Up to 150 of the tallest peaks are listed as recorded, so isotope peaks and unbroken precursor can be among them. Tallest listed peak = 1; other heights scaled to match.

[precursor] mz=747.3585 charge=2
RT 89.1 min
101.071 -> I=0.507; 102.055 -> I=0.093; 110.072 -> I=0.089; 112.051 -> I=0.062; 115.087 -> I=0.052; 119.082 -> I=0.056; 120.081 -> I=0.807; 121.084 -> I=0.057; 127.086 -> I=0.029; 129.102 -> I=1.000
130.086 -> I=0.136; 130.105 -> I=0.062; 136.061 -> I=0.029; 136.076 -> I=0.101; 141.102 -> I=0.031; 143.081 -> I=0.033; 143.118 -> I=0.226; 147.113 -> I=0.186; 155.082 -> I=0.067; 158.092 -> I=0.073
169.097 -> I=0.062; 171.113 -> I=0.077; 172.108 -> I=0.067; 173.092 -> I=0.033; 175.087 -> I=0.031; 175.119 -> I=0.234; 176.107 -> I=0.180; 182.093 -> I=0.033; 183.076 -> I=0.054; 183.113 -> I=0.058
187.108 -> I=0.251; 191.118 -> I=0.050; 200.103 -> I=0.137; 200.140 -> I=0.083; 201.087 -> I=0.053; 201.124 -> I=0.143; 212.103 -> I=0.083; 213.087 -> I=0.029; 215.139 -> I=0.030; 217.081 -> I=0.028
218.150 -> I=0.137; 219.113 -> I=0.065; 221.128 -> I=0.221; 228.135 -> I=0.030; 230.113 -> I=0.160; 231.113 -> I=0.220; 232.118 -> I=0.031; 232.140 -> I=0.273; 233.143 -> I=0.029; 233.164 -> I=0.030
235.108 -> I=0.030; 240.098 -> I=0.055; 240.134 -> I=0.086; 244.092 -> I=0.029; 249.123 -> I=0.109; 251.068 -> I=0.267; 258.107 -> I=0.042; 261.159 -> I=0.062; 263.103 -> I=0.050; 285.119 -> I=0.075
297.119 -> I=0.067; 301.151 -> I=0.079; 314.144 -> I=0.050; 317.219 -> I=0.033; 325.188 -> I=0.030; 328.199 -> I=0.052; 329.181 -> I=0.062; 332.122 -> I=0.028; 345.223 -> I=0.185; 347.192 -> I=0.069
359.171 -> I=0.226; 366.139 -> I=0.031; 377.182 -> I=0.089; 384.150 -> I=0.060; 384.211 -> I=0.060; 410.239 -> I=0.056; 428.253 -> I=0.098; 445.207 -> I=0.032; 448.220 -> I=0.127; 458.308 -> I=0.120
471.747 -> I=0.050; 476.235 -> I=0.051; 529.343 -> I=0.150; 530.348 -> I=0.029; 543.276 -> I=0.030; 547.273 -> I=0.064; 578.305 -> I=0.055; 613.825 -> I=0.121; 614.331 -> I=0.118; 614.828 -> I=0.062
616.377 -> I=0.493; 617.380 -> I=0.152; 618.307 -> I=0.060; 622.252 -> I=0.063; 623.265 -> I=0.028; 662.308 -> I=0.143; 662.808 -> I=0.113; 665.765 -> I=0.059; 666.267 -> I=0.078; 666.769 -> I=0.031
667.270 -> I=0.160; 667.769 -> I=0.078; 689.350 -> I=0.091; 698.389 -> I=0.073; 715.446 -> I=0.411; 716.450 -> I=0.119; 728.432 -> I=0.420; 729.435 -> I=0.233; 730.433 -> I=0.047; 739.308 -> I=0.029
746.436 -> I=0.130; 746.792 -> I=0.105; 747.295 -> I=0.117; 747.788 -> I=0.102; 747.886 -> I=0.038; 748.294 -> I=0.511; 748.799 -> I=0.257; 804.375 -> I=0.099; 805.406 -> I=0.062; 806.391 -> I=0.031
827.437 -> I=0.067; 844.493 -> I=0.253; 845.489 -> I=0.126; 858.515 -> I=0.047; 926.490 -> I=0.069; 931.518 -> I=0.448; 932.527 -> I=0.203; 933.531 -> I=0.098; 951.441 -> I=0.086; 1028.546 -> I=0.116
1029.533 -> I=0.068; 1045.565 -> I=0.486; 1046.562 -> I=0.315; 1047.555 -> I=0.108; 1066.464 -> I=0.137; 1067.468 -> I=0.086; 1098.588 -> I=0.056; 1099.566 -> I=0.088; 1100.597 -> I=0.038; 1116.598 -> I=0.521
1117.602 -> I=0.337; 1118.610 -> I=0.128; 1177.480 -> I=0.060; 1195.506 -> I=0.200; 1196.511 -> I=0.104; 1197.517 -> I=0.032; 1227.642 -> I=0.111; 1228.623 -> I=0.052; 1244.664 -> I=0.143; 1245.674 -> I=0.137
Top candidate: GLKEDFDAAAEEAK
Confidence: very high
Other candidates: n/a
Modifications: none; Calculated mass: 1492.7046 Da; Share of listed intensity explained: 25%; Bonds covered: 12 of 13; Protein match: ACB domain-containing protein (D9Q98_006846, A0A9D4YU83); Position in protein: 2-15; Precursor neutral mass: 1492.702 Da; Order not shown by the fragments: G1-L2
Fragment matches: immonium E (102.06) | immonium F (120.08) | immonium F iso1 (121.08) | y1-H2O (129.10) | y1-NH3 (130.09) | y1-H2O iso1 (130.11) | a2 (143.12) | y1 (147.11) | b2 (171.11) | y2-H2O (200.14) | y2-NH3 (201.12) | y2 (218.15) | DAA internal (258.11) | y3-H2O (329.18) | y3 (347.19) | b4-H2O (410.24) | b4 (428.25) | y4 (476.24) | b5 (543.28) | y5 (547.27) | y6 (618.31) | y12++ (662.31) | y12++ iso1 (662.81) | y7 (689.35) | y8 (804.38) | y9 (951.44) | y10 (1066.46) | y10 iso1 (1067.47) | y11 (1195.51) | y11 iso1 (1196.51) | y11 iso2 (1197.52)
Further peaks fit a co-eluting peptide: FTQANSEVSALLGR, charge 2, m/z 746.89; its peaks: y1 (175.12) | y2 (232.14) | b2 (249.12) | y3 (345.22) | b3 (377.18) | b4 (448.22) | y4 (458.31) | y5 (529.34) | y6 (616.38) | y7 (715.45) | y8 (844.49) | y9 (931.52) | y10 (1045.57) | y11 (1116.60) | y12 (1244.66)

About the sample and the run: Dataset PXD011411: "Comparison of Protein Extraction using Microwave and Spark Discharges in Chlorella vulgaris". Sample origin: Chlorella vulgaris. Recorded for this sample: material: whole cells; treatment: spark discharge; extract: pellet; time: directly processed. Proteolytic enzyme: trypsin. Acquisition details: instrument Q Exactive, fragmentation HCD.